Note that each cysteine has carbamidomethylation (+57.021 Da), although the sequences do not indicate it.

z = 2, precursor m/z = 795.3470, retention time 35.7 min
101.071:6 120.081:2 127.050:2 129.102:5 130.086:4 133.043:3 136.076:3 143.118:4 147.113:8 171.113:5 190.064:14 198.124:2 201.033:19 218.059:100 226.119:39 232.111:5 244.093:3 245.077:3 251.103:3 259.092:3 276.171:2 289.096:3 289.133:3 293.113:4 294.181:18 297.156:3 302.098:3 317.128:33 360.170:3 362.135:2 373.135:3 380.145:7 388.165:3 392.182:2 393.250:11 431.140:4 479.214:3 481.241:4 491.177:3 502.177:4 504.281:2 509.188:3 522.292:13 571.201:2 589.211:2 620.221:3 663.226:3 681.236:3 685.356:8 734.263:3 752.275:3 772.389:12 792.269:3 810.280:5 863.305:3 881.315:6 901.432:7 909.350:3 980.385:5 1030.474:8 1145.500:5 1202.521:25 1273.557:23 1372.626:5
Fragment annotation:
  147.113 y1
  294.181 y2
  393.250 y3
  522.292 y4
  685.356 y5
  772.389 y6
  901.432 y7
  1030.474 y8
  1145.500 y9
  1202.521 y10
  1273.557 y11
  1372.626 y12
  218.059 b2
  317.128 b3
  388.165 b4
  129.102 y1-18
  130.086 y1-17
  276.171 y2-18
  504.281 y4-18
  190.064 a2
  289.133 a3
  360.170 a4
  143.118 VA-28 internal
  171.113 VA internal
  244.093 AGD internal
  245.077 DE internal
  251.103 SY internal
  259.092 EE internal
  293.113 YE internal
  302.098 GDE internal
  362.135 ESY-18 internal
  373.135 AGDE internal
  380.145 ESY internal
  392.182 YEV internal
  431.140 GDEE internal
  479.214 SYEV internal
  509.188 EESY internal
  120.081 immonium F
  133.043 immonium C(cam)
  136.076 immonium Y
Potential peptides:
1) GCVAGDEESYEVFK - confident, 99%
PTMs: only the fixed ones | Theoretical neutral mass: 1588.6715 Da | Share of listed intensity explained: 73% | Precursor neutral mass: 1588.679 Da

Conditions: This one is from Homo sapiens. Sample conditions: clinical group: histologically normal; time: adult; material: heart; extract: basic reversed-phase peptide fractionation; method: basic reversed-phase fractionation, LTQ Orbitrap Velos; fraction: 07. The method of fragmentation was HCD.